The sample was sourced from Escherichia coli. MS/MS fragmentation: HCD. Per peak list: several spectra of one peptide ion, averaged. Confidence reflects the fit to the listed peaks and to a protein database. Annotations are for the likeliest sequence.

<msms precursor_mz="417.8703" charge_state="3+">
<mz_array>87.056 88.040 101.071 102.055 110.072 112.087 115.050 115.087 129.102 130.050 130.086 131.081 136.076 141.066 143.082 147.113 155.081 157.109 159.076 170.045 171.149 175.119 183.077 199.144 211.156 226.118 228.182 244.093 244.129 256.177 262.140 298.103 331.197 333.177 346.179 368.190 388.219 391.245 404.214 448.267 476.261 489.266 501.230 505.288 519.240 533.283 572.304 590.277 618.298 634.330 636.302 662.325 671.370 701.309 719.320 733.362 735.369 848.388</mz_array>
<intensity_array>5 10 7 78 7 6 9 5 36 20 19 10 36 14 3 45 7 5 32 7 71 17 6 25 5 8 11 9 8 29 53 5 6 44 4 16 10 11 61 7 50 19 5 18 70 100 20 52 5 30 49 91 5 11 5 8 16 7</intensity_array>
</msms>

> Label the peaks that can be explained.
147.11 is y_1 +K | 262.14 is y_2 +D | 333.18 is y_3 +A | 404.21 is y_4 +A | 519.24 is y_5 +D | 590.28 is y_6 +A | 719.32 is y_7 +E | 256.18 is b_2 +RV | 476.26 is b_4 +YG | 533.28 is b_5 +G | 662.33 is b_6 +E | 733.36 is b_7 +A | 848.39 is b_8 +D | 129.10 is y_1-18 | 130.09 is y_1-17 | 244.13 is y_2-18 | 501.23 is y_5-18 | 701.31 is y_7-18 | 228.18 is a_2 | 391.25 is a_3 | 448.27 is a_4 | 505.29 is a_5 | 634.33 is a_6 | 87.06 is int(GG-28) | 115.05 is int(GG) | 115.09 is int(AA-28) | 143.08 is int(AA) | 244.09 is int(GGE) | 88.04 is imm D | 102.06 is imm E | 112.09 is imm R-17 | 136.08 is imm Y

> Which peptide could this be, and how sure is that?
RVYGGEADAADK
Conf.: near certain, 99%

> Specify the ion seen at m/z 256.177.
The peak at m/z 256.177 is assigned to b_2, which represents the first 2 residues (RV), charge 1+.

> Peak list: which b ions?
b2, b4, b5, b6, b7 and b8.